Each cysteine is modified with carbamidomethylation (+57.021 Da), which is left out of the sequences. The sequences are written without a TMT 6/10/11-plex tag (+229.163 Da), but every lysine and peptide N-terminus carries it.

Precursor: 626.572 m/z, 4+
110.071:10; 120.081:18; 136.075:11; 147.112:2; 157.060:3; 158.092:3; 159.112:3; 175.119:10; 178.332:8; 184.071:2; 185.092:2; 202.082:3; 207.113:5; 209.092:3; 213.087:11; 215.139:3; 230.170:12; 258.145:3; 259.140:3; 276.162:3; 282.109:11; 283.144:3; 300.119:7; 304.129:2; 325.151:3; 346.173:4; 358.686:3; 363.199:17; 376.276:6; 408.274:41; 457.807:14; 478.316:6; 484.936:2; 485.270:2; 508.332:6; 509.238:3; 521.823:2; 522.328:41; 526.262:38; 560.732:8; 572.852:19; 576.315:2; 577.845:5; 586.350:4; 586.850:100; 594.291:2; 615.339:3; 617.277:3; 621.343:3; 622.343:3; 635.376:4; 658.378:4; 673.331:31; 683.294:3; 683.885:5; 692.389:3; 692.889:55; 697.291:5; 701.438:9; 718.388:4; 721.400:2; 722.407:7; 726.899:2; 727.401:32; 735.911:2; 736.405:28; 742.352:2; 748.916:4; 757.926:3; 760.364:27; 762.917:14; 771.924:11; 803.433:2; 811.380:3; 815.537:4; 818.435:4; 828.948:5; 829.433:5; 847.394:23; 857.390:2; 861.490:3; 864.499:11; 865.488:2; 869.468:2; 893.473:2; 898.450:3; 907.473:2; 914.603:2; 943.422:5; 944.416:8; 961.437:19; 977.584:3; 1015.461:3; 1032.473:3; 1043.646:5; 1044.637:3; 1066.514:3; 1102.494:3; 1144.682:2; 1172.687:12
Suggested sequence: KLDVEEPDSANSSFYSTR (prob. 99%)
Modified residues: only the fixed ones | Formula: C103[13C]8H173N25[15N]2O38 | Theoretical neutral mass: 2502.2644 Da | Bonds covered: 14 of 17 | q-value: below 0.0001 | Protein match: Nuclear mitotic apparatus protein 1 (NUMA1, Q14980) | Location: 1822-1839 | Protein's organism: Homo sapiens | Measured neutral mass: 2502.259 Da | Stretches of unproven order: K1-D3, S16-T17
Peak identities: 175.119 (y1) | 363.199 (y3) | 526.262 (y4) | 673.331 (y5) | 760.364 (y6) | 847.394 (y7) | 961.437 (y8) | 1032.473 (y9) | 815.537 (b3) | 408.274 (b3²⁺) | 914.603 (b4) | 457.807 (b4²⁺) | 1043.646 (b5) | 522.328 (b5²⁺) | 1172.687 (b6) | 586.850 (b6²⁺) | 635.376 (b7²⁺) | 692.889 (b8²⁺) | 736.405 (b9²⁺) | 771.924 (b10²⁺) | 828.948 (b11²⁺) | 158.092 (y1-NH3) | 259.140 (y2-NH3) | 346.173 (y3-NH3) | 509.238 (y4-NH3) | 742.352 (y6-H2O) | 943.422 (y8-H2O) | 944.416 (y8-NH3) | 577.845 (b6-H2O²⁺) | 683.885 (b8-H2O²⁺) | 727.401 (b9-H2O²⁺) | 762.917 (b10-H2O²⁺) | 907.473 (b13-NH3²⁺) | 184.071 (NS-H2O internal) | 185.092 (PD-CO internal) | 202.082 (NS internal) | 213.087 (PD internal) | 282.109 (PDS-H2O internal) | 300.119 (PDS internal) | 120.081 (imm F) | 136.075 (imm Y) | 230.170 (cleaved tag)

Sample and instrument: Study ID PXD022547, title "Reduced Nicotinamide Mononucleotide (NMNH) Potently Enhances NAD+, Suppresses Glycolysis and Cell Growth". The sample under study is from Homo sapiens. Recorded for this sample: material: cultured cells. The peptides come from proteins digested with trypsin. Fragmentation was carried out by HCD, with Orbitrap Fusion Lumos as the instrument.